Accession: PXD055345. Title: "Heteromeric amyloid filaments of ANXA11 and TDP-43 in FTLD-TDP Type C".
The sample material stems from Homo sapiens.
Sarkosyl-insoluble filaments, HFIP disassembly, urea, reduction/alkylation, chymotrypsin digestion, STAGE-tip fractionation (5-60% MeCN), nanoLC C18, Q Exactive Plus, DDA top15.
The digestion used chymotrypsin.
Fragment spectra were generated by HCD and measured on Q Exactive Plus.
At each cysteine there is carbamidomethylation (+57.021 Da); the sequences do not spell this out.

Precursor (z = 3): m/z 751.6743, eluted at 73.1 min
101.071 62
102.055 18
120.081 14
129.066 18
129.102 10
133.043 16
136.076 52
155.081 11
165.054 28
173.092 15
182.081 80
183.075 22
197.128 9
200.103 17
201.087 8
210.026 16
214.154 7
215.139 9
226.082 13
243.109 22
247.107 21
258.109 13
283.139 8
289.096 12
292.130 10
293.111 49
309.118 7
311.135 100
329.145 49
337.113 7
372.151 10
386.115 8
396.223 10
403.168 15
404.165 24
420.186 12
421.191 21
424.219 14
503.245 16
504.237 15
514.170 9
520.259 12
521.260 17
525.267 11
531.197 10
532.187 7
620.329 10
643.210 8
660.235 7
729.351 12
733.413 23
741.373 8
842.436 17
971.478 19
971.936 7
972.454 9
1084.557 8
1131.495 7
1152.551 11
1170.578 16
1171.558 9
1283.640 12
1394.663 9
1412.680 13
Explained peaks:
ion	m/z
y_1	182.08
b_2	201.09
b_3	329.15
b_9(2+)	521.26
b_10	1170.58
b_11	1283.64
b_12	1412.68
b_16(2+)	971.94
y_2-H2O	293.11
b_2-H2O	183.08
b_3-H2O	311.14
b_4-H2O	424.22
b_5-H2O	525.27
b_10-H2O	1152.55
b_12-H2O	1394.66
a_1	102.06
a_2	173.09
internal-IT-H2O	197.13
internal-AQ	200.10
internal-IT	215.14
internal-QN	243.11
internal-QE	258.11
internal-CQ	289.10
internal-NQE	372.15
internal-CQNQ	531.20
immonium Q	101.07
immonium C(cam)	133.04
immonium Y	136.08
Suggested sequence: EAQITDVRQEIECQNQEY (high)
PTMs: only the fixed ones
Formula: C92H145N27O37S
Monoisotopic mass: 2252.0015 Da
Mass error: -0.2 ppm
Explained intensity: 60%
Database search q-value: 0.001
From protein: Keratin, type I cytoskeletal 9 (KRT9, P35527)
Residues: 420-437
Organism: Homo sapiens
Order not shown by the fragments: E1-A2, I4-Q9, C13-Q16